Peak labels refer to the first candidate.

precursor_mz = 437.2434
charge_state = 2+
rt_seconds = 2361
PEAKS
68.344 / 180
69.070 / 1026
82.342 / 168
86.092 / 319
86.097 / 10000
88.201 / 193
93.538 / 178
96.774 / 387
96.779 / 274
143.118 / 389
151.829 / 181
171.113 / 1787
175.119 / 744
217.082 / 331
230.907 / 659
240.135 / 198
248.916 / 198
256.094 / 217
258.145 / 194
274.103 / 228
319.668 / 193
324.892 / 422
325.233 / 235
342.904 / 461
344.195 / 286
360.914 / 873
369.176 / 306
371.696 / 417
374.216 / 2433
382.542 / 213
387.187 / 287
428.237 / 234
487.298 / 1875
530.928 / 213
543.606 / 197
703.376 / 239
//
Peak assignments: 175.119 (y1 +R), 374.216 (y3 +AQ), 487.298 (y4 +I), 703.376 (y6 +SE), 171.113 (b2 +IG), 258.145 (b3 +S), 387.187 (b4 +E), 371.696 (y7-H2O 2+), 240.135 (b3-H2O), 369.176 (b4-H2O), 143.118 (a2), 428.237 (precursor-H2O 2+), 217.082 (SE internal), 256.094 (GSE-H2O internal), 274.103 (GSE internal), 86.097 (Imm-L/I)
Ranked matches:
1. IGSEIAQR [0.99]
Modifications: none
Formula: C36H64N12O13
Calculated monoisotopic mass: 872.4716 Da
Mass error: +0.8 ppm
Intensity explained: 74%
Bonds covered: 5 of 7
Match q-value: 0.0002
From protein: D-3-phosphoglycerate dehydrogenase (serA, P35136)
Organism: Bacillus subtilis
Order not shown by the fragments: I1-G2, A6-Q7

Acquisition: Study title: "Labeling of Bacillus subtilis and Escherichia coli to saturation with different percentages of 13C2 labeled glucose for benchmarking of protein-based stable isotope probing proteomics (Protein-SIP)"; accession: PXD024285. Species in the dataset: Escherichia coli and Bacillus subtilis subsp. subtilis 6051-HGW. Sample details: strain: ATCC 6051; material: cells; medium: Bacillus minimal medium with glucose; treatment: glucose-2-13C labeling; dose: 0% 13C2 glucose (natural abundance). The protease used was trypsin. Instrument = Q Exactive Plus; fragmentation = HCD.